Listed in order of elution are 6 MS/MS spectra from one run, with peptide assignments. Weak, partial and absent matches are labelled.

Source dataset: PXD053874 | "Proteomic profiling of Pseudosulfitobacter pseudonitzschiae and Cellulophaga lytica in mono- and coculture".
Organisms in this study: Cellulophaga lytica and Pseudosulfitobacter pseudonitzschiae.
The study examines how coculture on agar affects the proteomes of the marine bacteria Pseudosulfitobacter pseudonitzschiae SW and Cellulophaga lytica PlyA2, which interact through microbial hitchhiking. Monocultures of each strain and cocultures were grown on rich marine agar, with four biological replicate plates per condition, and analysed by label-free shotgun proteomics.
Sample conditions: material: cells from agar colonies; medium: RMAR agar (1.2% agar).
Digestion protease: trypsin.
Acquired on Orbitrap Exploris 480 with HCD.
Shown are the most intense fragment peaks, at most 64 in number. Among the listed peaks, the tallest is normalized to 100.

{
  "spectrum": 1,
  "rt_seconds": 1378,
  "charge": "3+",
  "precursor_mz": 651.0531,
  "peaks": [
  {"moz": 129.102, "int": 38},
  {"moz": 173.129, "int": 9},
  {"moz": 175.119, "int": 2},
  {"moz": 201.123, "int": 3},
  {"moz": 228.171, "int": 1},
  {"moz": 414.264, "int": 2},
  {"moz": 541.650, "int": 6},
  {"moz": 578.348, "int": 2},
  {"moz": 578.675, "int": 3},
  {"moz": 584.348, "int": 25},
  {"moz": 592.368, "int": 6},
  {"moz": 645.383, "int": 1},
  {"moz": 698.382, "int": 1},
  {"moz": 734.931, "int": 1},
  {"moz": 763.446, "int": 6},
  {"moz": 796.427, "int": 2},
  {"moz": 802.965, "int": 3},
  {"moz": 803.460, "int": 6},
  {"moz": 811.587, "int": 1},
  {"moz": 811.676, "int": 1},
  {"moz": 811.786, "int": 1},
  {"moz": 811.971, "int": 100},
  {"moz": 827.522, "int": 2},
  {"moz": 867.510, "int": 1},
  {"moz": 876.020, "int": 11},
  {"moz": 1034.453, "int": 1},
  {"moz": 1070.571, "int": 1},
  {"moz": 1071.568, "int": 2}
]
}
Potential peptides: unidentified
Observed mass: 1950.137 Da

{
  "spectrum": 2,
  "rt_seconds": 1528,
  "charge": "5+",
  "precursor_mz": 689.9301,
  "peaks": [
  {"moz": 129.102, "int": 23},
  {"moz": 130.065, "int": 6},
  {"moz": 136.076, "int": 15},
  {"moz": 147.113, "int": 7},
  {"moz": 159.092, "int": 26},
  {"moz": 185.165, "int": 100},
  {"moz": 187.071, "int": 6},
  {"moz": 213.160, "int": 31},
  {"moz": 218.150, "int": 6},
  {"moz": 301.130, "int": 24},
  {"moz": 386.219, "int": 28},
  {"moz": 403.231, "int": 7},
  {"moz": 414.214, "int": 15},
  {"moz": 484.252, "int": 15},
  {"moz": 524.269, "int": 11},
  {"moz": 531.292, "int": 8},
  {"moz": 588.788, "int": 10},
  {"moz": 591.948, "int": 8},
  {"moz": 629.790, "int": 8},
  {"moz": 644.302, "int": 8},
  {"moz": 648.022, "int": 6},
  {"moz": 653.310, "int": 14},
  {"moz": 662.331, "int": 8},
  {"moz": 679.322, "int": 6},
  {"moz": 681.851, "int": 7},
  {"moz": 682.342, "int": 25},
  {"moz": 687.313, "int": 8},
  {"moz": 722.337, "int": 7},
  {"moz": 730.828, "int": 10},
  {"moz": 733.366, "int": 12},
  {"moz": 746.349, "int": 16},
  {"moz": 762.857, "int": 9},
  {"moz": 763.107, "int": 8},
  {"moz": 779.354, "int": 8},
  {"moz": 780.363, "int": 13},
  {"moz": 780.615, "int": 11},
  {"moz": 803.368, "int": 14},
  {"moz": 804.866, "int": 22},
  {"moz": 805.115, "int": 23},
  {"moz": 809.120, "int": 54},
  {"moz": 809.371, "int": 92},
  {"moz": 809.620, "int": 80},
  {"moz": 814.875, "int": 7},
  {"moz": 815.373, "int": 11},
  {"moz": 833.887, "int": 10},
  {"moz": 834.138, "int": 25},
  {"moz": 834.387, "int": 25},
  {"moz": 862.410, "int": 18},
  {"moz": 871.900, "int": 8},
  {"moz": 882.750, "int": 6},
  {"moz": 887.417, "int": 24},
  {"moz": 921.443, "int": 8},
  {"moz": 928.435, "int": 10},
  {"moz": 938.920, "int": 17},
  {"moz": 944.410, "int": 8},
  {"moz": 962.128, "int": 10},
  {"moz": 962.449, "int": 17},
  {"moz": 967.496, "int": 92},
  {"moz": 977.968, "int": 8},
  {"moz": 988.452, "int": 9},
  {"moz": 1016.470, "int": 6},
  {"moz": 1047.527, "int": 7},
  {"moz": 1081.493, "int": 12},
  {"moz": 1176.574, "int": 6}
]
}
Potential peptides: not identified
Observed mass: 3444.614 Da

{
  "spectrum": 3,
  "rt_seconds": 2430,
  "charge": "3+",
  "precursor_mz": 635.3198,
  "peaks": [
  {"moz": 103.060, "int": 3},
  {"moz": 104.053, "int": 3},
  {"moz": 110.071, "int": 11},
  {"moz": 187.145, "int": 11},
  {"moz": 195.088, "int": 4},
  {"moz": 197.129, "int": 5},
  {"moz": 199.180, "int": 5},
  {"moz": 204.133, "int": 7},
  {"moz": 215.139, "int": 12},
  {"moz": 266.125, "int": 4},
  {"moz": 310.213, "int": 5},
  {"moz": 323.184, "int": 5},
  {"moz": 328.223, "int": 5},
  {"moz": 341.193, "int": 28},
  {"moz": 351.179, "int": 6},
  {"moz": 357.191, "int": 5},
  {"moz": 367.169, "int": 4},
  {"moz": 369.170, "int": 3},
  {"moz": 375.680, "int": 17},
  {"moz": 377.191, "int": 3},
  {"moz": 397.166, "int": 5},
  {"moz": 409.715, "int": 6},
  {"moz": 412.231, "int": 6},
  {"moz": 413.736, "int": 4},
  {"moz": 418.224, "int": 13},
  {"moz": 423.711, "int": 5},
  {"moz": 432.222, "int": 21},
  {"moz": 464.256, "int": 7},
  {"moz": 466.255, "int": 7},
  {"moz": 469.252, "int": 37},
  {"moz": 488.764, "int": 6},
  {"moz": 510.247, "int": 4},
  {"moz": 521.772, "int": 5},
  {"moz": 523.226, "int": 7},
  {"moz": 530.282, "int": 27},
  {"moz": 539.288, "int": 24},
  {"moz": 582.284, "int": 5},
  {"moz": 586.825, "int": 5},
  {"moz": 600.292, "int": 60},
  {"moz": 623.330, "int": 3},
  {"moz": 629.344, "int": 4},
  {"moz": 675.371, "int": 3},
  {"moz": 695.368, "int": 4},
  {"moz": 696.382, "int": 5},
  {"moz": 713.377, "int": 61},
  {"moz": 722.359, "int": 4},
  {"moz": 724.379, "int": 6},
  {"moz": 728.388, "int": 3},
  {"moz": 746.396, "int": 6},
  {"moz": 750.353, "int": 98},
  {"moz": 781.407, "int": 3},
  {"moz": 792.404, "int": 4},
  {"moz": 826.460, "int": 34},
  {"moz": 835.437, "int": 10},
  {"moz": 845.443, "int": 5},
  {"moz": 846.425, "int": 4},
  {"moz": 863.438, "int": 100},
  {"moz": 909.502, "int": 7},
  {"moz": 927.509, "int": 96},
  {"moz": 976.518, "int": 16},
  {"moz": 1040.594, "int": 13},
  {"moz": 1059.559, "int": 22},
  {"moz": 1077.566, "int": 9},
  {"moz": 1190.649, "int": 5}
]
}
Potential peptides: not identified
Observed mass: 1902.938 Da
A peptide near this m/z would explain some peaks: AAAHGDINLITLLMGAHGK, 3+, precursor 635.01. Ions: 204.133 -> y2; 341.193 -> y3; 351.179 -> b4; 412.231 -> y4; 469.252 -> y5; 523.226 -> b6; 600.292 -> y6; 713.377 -> y7; 750.353 -> b8; 826.460 -> y8; 863.438 -> b9; 927.509 -> y9; 976.518 -> b10; 1040.594 -> y10; 1077.566 -> b11; 1190.649 -> b12

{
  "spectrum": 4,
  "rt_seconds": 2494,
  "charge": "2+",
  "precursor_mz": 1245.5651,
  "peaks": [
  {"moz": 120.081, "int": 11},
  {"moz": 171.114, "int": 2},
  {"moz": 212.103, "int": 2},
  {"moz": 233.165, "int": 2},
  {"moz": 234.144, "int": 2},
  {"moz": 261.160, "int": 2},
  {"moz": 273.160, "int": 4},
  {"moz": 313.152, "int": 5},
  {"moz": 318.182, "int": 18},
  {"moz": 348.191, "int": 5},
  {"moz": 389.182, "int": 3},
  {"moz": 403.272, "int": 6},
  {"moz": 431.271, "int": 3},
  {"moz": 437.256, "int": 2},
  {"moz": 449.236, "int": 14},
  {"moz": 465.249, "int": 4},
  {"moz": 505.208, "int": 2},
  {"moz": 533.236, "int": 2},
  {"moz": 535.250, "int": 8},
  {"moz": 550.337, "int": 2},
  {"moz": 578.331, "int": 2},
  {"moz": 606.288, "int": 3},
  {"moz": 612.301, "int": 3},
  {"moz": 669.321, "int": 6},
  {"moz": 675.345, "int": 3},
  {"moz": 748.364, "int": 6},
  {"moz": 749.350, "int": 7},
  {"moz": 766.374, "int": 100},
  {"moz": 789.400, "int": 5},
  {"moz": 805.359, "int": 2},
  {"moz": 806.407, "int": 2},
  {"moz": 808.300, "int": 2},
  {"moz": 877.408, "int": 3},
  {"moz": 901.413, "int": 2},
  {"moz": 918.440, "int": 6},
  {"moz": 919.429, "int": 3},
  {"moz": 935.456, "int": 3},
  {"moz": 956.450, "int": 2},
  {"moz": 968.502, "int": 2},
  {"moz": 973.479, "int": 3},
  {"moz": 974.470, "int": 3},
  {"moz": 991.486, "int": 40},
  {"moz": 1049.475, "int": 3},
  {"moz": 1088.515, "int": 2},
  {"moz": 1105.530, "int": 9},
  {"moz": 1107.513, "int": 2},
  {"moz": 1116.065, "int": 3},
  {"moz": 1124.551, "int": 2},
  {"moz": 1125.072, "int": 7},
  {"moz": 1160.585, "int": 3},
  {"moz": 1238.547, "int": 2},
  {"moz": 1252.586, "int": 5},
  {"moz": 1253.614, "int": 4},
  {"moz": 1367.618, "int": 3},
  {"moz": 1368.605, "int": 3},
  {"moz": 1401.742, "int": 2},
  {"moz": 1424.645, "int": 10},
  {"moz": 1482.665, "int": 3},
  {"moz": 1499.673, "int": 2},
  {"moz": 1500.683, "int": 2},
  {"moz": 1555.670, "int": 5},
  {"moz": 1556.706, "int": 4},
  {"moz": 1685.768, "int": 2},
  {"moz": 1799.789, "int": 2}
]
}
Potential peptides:
1) LGFIFNNEMGDFNPQPGYTNSK [0.90]
Theoretical neutral mass: 2489.1322 Da | Matched intensity: 82% | Observed mass: 2489.116 Da | Residues the ladder does not order: L1-G2, P14-Q15, S21-K22
Annotation: 234.144 -> y2; 348.191 -> y3; 449.236 -> y4; 612.301 -> y5; 669.321 -> y6; 766.374 -> y7; 991.486 -> y9; 1105.530 -> y10; 1252.586 -> y11; 1367.618 -> y12; 1424.645 -> y13; 1555.670 -> y14; 171.114 -> b2; 318.182 -> b3; 431.271 -> b4; 578.331 -> b5; 806.407 -> b7; 935.456 -> b8; 1238.547 -> b11; 1499.673 -> b13; 748.364 -> y7-H2O; 749.350 -> y7-NH3; 877.408 -> y8-NH3; 973.479 -> y9-H2O; 974.470 -> y9-NH3; 1088.515 -> y10-NH3; 675.345 -> b6-NH3; 789.400 -> b7-NH3; 918.440 -> b8-NH3; 1049.475 -> b9-NH3; 1368.605 -> b12-NH3; 1482.665 -> b13-NH3; 403.272 -> a4; 550.337 -> a5; 212.103 -> internal NP; 233.165 -> internal FI-CO; 261.160 -> internal FI; 465.249 -> internal GFIF; 505.208 -> internal FNNE; 533.236 -> internal PGYTN; 120.081 -> immonium F; 1500.683 -> b13 iso1

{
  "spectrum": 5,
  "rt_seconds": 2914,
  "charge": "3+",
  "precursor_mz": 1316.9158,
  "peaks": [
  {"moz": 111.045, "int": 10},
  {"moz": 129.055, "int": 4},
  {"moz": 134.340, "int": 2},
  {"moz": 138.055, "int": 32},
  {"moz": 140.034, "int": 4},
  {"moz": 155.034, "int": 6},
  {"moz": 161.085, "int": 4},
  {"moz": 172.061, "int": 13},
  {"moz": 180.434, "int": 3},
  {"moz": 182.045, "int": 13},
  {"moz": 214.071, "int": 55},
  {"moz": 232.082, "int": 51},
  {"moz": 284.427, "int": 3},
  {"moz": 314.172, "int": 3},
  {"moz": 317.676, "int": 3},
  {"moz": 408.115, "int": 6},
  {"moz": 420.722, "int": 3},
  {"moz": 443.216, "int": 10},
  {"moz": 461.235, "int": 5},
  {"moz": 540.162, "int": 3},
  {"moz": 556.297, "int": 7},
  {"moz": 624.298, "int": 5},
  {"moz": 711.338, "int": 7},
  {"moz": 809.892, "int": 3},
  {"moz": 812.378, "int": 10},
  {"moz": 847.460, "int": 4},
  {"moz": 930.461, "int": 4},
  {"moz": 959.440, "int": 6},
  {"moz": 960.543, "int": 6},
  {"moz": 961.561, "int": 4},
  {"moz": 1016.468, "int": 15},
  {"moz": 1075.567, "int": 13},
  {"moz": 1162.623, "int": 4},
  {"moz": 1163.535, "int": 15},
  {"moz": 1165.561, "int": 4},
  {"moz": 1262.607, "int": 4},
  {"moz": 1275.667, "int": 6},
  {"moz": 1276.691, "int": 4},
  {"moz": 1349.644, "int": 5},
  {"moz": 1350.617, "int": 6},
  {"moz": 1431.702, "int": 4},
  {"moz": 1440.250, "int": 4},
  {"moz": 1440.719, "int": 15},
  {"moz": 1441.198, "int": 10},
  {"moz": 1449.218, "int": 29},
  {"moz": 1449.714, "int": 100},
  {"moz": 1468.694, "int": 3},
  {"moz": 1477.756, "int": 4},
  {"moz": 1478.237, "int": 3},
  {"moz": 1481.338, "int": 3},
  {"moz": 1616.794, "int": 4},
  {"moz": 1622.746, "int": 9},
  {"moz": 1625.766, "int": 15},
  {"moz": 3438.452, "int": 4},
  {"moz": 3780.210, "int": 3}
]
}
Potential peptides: none found
Observed mass: 3947.726 Da

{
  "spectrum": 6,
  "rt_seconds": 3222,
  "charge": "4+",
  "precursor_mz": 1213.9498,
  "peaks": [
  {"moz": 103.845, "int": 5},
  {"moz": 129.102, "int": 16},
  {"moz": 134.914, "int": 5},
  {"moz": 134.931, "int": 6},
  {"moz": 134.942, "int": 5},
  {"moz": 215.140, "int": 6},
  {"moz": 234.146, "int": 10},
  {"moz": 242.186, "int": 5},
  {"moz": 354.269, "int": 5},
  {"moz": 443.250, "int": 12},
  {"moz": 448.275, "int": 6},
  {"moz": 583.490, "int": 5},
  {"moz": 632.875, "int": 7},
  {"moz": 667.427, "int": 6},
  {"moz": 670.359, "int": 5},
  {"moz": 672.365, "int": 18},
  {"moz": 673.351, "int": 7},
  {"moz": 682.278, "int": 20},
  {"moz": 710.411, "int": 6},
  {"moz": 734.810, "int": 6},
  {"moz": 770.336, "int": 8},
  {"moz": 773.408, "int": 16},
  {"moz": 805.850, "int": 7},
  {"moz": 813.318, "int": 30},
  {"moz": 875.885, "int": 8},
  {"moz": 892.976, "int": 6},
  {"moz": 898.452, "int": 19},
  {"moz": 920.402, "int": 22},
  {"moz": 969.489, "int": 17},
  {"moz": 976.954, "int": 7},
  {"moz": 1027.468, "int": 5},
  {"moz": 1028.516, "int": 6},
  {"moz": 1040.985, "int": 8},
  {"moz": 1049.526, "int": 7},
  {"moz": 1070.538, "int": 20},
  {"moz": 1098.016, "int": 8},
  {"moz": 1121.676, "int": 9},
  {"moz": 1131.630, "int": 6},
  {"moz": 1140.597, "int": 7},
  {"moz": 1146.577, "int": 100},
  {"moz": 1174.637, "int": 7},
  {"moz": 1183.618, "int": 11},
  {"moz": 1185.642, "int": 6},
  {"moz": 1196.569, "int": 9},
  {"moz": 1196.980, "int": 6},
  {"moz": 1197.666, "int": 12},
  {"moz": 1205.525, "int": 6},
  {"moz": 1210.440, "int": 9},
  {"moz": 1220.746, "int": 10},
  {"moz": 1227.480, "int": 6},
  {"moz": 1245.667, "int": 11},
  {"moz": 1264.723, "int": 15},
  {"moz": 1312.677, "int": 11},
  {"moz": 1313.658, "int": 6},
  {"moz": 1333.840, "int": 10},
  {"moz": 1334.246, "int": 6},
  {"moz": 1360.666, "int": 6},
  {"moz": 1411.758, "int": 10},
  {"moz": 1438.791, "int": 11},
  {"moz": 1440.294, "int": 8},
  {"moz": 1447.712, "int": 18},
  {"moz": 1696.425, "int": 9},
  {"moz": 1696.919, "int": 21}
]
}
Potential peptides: not identified
Observed mass: 4851.770 Da